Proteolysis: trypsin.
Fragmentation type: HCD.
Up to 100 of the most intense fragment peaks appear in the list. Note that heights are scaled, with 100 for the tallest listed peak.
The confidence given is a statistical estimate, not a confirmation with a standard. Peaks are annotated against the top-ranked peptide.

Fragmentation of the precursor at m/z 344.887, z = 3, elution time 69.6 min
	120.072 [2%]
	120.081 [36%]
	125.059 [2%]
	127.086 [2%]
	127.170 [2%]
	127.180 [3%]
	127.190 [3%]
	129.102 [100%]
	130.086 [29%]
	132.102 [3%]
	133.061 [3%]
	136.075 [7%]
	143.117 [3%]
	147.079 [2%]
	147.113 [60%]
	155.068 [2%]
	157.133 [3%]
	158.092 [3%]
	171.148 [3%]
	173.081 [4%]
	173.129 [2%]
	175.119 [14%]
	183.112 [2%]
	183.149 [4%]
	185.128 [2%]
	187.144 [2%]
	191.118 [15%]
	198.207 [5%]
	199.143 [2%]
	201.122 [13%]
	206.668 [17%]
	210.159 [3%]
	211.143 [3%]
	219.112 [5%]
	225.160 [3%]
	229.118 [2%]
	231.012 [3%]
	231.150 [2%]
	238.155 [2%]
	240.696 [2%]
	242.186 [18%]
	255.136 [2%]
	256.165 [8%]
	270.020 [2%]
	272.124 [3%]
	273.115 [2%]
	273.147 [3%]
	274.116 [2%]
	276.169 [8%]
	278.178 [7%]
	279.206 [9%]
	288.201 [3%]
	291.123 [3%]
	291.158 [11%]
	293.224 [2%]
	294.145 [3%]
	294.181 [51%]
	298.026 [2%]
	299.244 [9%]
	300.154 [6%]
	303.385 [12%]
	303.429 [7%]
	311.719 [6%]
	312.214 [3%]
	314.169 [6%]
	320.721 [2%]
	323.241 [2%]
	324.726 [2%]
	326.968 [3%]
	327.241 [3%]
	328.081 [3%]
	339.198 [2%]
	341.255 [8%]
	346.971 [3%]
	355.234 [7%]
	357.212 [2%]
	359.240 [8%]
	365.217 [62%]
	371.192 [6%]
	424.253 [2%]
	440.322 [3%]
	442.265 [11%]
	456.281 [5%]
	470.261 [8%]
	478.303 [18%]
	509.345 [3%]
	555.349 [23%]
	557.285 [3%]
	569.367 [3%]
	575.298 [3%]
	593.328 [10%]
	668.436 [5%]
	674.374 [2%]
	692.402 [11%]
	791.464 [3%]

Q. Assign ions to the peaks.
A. 147.113 y1 +K | 294.181 y2 +F | 365.217 y3 +A | 183.112 y3^2 | 478.303 y4 +L | 593.328 y5 +D | 692.402 y6 +V | 791.464 y7 +V | 242.186 b2 +LK | 341.255 b3 +V | 440.322 b4 +V | 555.349 b5 +D | 278.178 b5^2 | 668.436 b6 +L | 129.102 y1-H2O | 130.086 y1-NH3 | 276.169 y2-H2O | 225.160 b2-NH3 | 323.241 b3-H2O | 157.133 LA-CO internal | 171.148 VV-CO internal | 185.128 LA internal | 191.118 AF-CO internal | 199.143 VV internal | 201.122 DL-CO internal | 219.112 AF internal | 229.118 DL internal | 300.154 DLA internal | 314.169 VVD internal | 327.241 KVV internal | 442.265 KVVD internal | 120.081 immonium F

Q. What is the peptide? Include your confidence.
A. LKVVDLAFK - firm

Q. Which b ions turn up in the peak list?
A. b2, b3, b4, b5 and b6.

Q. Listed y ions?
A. y1, y2, y3, y4, y5, y6 and y7.